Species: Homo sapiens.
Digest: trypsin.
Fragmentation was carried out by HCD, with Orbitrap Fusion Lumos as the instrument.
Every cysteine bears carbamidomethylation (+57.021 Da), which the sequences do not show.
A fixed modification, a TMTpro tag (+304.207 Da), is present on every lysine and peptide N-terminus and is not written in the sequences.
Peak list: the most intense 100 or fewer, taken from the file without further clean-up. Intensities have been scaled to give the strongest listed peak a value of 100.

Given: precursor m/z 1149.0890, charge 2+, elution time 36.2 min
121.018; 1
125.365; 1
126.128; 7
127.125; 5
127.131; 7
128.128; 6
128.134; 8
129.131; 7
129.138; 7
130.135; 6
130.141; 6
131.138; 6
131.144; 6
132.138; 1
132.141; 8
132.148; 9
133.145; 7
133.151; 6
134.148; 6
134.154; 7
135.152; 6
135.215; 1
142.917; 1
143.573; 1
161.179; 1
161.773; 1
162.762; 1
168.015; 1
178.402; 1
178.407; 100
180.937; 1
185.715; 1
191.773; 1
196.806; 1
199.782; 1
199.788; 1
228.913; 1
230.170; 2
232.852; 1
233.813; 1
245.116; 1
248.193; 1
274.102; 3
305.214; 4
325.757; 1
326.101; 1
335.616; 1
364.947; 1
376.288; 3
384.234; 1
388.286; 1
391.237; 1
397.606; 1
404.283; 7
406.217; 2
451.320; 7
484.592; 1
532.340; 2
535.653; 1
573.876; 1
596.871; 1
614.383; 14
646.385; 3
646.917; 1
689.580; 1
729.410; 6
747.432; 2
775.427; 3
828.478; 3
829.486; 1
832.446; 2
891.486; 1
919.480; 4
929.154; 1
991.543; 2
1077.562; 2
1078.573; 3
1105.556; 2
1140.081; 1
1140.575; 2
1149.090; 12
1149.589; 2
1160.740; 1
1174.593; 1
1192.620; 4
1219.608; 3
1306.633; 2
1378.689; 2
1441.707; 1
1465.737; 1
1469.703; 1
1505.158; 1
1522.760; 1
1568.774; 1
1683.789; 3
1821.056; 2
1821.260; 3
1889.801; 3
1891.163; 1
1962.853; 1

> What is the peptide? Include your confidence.
1. VQNEGSWNSYVDYK [0.99]

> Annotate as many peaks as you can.
614.383 -> y2; 1149.090 -> parent^2+; 132.148 -> reporter ion; 132.141 -> reporter ion; 128.134 -> reporter ion; 451.320 -> y1; 404.283 -> b1; 129.138 -> reporter ion; 127.131 -> reporter ion; 126.128 -> reporter ion; 133.145 -> reporter ion; 129.131 -> reporter ion; 134.154 -> reporter ion; 130.141 -> reporter ion; 729.410 -> y3; 133.151 -> reporter ion; 128.128 -> reporter ion; 131.144 -> reporter ion; 134.148 -> reporter ion; 130.135 -> reporter ion; 135.152 -> reporter ion; 131.138 -> reporter ion; 127.125 -> reporter ion; 1192.620 -> y7; 919.480 -> b6; 305.214 -> whole tag; 775.427 -> b4; 646.385 -> b3; 828.478 -> y4; 1078.573 -> y6; 376.288 -> a1; 274.102 -> int EGS; 1219.608 -> b8; 1683.789 -> b12; 1140.575 -> parent-NH3^2+; 532.340 -> b2; 1149.589 -> parent^2+ M+1; 1378.689 -> y8; 1306.633 -> b9; 832.446 -> b5; 747.432 -> a4; 1077.562 -> a7; 991.543 -> y5; 1105.556 -> b7; 1522.760 -> y10; 1469.703 -> b10; 891.486 -> a6; 1568.774 -> b11; 1140.081 -> parent-H2O^2+; 1441.707 -> a10; 1465.737 -> y9; 829.486 -> y4 M+1; 132.138 -> reporter ion

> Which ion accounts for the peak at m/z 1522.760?
The signal at m/z 1522.760 corresponds to y10, namely the last 10 residues (GSWNSYVDYK), charge 1+.

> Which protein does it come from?
Sorting nexin-11 (SNX11, Q9Y5W9), residues 26 to 39.